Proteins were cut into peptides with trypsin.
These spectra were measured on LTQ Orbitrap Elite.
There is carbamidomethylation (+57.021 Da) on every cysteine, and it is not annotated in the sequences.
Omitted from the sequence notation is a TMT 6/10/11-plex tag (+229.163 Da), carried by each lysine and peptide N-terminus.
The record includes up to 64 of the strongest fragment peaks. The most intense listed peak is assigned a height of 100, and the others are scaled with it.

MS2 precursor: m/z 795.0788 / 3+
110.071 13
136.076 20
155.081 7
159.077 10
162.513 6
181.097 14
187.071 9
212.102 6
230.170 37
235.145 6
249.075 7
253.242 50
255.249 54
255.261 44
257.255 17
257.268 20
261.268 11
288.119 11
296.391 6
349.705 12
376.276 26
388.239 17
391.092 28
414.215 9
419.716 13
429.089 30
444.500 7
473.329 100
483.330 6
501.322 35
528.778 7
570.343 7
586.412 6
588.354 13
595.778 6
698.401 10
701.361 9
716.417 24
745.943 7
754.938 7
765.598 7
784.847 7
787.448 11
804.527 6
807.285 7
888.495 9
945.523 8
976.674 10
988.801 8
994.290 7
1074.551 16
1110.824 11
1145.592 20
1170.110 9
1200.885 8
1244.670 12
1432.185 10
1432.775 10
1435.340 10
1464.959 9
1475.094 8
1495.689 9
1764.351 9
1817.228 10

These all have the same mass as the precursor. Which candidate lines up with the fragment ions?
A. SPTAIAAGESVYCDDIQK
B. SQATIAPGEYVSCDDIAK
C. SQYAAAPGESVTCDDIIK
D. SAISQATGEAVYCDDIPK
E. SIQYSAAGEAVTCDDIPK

Choice D (SAISQATGEAVYCDDIPK). Looking at matched b and y ions, we get 1 for A, 1 for B, 1 for C, 13 for D and 3 for E.

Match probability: 99%
Peak assignments:
376.276: y1
473.329: y2
586.412: y3
388.239: b2
501.322: b3
588.354: b4
716.417: b5
787.448: b6
888.495: b7
945.523: b8
1074.551: b9
1145.592: b10
1244.670: b11
570.343: b4-H2O
698.401: b5-H2O
288.119: TGE internal
391.092: CDD internal
136.076: immonium Y
230.170: whole tag